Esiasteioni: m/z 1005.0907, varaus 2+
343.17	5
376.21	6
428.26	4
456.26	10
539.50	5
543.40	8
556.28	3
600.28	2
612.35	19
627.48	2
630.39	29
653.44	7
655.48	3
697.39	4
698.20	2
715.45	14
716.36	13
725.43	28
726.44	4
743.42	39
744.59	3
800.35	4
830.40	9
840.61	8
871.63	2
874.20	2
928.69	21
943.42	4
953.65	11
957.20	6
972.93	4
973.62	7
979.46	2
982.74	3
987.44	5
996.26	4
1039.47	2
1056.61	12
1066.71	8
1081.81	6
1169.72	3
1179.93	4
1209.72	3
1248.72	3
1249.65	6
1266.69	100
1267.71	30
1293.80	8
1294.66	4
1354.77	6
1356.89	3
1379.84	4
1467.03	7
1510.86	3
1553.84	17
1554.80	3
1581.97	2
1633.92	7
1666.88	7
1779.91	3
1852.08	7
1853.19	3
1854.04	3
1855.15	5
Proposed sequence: [TMT6plex]-LISSIPLQGAFNYK[TMT6plex] [99%]
Elemental formula: C89[13C]8H155N19[15N]2O24 | Calculated monoisotopic mass: 2008.1763 Da | Precursor mass error: -4.7 ppm | Share of listed intensity explained: 76% | Neutral mass: 2008.167 Da
Explained peaks:
  1266.69 y9
  743.42 b5
  1267.71 y9 isotope
  630.39 b4
  725.43 b5-H2O
  928.69 y6
  612.35 b4-H2O
  1553.84 y12
  715.45 a5
  1056.61 y7
  953.65 b7
  456.26 b2
  543.40 b3
  840.61 b6
  1666.88 y13
  1633.92 b13
  653.44 y3
  1081.81 b8
  376.21 y1
  1249.65 y9-NH3
  343.17 b1
  539.50 y2
  1379.84 y10
  800.35 y4
  996.26 p-H2O++
  428.26 a2
  1209.72 b10
  1248.72 y9-H2O
  1356.89 b11
  744.59 b5 isotope
  1554.80 y12 isotope
  1169.72 y8
  1039.47 y7-NH3
  871.63 y5

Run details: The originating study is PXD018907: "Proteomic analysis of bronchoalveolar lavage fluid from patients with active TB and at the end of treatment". The sample was prepared from Homo sapiens. Sample conditions: material: bronchoalveolar lavage fluid supernatant; mixed groups: active TB pretreatment and end of treatment in one TMT set; extract: albumin and IgG depleted, C18 StageTip fractionated peptides; fraction: fraction 9. Enzyme: trypsin. Which instrument and fragmentation? Orbitrap Fusion Lumos and CID. Low-resolution MS/MS; allow 0.5 m/z on fragment masses.